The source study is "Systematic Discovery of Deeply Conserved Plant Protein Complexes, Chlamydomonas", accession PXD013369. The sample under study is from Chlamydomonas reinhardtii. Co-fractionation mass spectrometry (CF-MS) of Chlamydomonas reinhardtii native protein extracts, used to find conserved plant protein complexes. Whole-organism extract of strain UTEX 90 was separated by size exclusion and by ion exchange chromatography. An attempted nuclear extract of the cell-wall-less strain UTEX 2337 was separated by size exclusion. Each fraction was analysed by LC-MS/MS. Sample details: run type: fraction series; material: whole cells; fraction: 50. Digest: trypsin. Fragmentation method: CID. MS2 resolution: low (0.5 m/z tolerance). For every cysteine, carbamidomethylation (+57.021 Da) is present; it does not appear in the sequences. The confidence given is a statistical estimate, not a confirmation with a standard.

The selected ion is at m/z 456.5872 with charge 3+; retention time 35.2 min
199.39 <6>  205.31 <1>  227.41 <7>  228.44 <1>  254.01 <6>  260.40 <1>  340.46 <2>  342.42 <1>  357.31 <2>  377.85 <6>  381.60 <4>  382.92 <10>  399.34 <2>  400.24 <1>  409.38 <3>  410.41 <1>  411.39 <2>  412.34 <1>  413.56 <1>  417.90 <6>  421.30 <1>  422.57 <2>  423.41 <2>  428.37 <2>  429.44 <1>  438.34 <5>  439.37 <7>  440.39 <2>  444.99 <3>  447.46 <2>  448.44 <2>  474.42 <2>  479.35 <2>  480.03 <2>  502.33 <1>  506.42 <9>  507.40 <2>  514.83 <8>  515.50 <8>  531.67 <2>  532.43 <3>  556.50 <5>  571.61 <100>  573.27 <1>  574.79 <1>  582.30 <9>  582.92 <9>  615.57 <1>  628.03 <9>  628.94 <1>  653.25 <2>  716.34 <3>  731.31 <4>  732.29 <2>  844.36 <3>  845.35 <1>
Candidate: ILLACIETHAAR
Confidence: probable
Elemental formula: C59H102N18O17S
Theoretical neutral mass: 1366.7391 Da
Intensity explained: 43%
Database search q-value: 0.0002
Source protein: tRNA (guanine(26)-N(2))-dimethyltransferase (CHLRE_10g422000v5, A0A2K3D992)
Protein positions: 237-248
Taxon: Chlamydomonas reinhardtii
Observed mass: 1366.740 Da
Residues the ladder does not order: I6-R12
What each peak is: {"399.34": "y7^2", "479.35": "y8^2", "514.83": "y9^2", "571.61": "y10^2", "628.03": "y11^2"}